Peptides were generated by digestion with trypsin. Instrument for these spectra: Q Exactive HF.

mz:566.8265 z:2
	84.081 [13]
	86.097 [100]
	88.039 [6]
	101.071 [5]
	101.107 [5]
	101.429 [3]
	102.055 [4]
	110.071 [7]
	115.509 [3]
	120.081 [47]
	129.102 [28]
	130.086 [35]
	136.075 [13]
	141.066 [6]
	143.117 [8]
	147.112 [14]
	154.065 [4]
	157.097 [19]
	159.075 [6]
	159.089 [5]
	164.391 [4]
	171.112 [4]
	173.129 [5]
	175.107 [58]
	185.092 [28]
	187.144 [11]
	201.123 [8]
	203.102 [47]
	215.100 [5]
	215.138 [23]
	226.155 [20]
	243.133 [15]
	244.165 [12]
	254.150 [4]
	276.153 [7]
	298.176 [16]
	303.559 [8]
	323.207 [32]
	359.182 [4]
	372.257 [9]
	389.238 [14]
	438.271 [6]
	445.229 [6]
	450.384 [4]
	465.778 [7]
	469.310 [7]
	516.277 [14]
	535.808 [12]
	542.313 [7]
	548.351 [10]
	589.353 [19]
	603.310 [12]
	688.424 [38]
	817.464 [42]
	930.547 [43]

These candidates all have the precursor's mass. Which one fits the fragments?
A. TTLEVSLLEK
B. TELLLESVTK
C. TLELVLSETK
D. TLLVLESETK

A (TTLEVSLLEK). b and y ions with a match: 10 for A, 1 for B, 2 for C and 2 for D.

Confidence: 99%
Peak identities: 86.097 is imm L/I, 175.107 is a2, 203.102 is b2, 930.547 is y8, 817.464 is y7, 688.424 is y6, 130.086 is y1-NH3, 185.092 is b2-H2O, 129.102 is y1-H2O, 215.138 is int. TL, 589.353 is y5, 298.176 is b3-H2O, 243.133 is int. LE, 147.112 is y1, 389.238 is y3, 84.081 is imm K-NH3, 187.144 is int. TL-CO, 201.123 is int. SL, 276.153 is y2, 465.778 is y8++, 445.229 is b4, 101.107 is imm K, 173.129 is int. SL-CO, 102.055 is imm E